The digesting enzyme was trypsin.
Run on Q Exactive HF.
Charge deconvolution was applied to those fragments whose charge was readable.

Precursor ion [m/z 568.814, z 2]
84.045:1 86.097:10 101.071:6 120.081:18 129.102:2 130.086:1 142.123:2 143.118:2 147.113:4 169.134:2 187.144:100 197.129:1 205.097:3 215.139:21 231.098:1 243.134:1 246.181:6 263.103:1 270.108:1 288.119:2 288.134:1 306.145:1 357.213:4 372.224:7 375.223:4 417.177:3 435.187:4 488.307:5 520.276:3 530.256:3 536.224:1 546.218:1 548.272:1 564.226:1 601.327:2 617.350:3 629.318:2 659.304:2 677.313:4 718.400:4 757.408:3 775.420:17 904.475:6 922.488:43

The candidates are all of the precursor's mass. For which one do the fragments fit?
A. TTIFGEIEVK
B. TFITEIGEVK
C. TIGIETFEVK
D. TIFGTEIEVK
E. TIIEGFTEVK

Select D (TIFGTEIEVK).

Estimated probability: 0.99
Peak labels: 187.144 = a2; 922.488 = y8; 215.139 = b2; 120.081 = imm(F); 775.420 = y7; 86.097 = imm(L/I); 904.475 = y8-H2O; 246.181 = y2; 488.307 = y4; 375.223 = y3; 147.113 = y1; 435.187 = int. FGTE; 357.213 = y3-H2O; 718.400 = y6; 757.408 = y7-H2O; 205.097 = int. FG; 520.276 = b5; 617.350 = y5; 288.119 = int. GTE; 129.102 = y1-H2O; 306.145 = int. FGT; 84.045 = imm(E-H2O); 270.108 = int. GTE-H2O; 130.086 = y1-NH3; 243.134 = int. EI; 231.098 = int. TE; 288.134 = int. FGT-H2O; 197.129 = b2-H2O